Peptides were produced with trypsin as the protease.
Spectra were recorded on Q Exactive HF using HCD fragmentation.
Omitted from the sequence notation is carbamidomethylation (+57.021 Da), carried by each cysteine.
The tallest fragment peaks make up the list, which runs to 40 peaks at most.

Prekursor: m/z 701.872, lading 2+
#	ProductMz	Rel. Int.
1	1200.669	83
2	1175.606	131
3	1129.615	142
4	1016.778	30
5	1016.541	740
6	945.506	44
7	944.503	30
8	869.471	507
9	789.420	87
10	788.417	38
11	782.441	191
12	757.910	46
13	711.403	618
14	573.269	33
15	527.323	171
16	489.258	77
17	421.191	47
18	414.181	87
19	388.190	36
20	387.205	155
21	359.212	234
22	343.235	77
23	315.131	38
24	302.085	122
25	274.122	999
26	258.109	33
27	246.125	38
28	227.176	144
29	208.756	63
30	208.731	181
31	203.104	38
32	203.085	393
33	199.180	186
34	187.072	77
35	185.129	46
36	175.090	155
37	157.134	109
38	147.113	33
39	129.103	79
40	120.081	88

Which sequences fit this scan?
MAAIFSAPSPSPVK (near certain)

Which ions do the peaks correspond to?
147.113: y1, 343.235: y3, 527.323: y5, 711.403: y7, 782.441: y8, 869.471: y9, 1016.541: y10, 1129.615: y11, 1200.669: y12, 203.085: b2, 274.122: b3, 387.205: b4, 129.103: y1-H2O, 175.090: a2, 246.125: a3, 359.212: a4, 157.134: internal AI-CO, 185.129: internal AI, 120.081: imm F